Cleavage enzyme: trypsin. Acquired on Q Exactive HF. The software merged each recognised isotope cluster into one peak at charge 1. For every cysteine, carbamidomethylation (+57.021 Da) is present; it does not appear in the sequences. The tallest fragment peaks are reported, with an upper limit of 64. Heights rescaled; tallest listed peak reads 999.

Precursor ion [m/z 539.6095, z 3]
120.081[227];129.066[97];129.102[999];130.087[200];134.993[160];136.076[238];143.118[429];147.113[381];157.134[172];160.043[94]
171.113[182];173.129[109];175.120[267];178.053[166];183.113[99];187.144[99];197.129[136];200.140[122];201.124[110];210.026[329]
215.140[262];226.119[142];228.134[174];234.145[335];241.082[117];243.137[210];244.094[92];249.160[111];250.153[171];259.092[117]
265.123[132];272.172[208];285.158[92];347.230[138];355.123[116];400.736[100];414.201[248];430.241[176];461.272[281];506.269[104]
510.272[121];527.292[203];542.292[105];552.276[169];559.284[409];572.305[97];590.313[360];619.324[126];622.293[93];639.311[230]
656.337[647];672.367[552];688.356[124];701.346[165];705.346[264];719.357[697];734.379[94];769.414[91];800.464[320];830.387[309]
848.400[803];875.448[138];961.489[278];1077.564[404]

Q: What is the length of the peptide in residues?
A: 14 residues long.

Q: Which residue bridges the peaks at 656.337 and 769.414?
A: The spacing of 113.077 matches leucine or isoleucine (L/I), whose residue mass is 113.084.

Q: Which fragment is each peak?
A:
y1	147.113
y2	234.145
y3	347.230
y4	461.272
y5	590.313
y6	719.357
y7	848.400
y8	961.489
b5	527.292
b6	656.337
b7	769.414
y1-H2O	129.102
y1-NH3	130.087
y5-H2O	572.305
y6-H2O	701.346
y7-H2O	830.387
b2-NH3	226.119
b5-NH3	510.272
b6-NH3	639.311
NGL internal	285.158
NGLE internal	414.201

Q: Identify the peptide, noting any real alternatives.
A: NKNGLEIEEENLSK
Confidence: near certain, 99%

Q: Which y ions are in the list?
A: y1, y2, y3, y4, y5, y6, y7 and y8.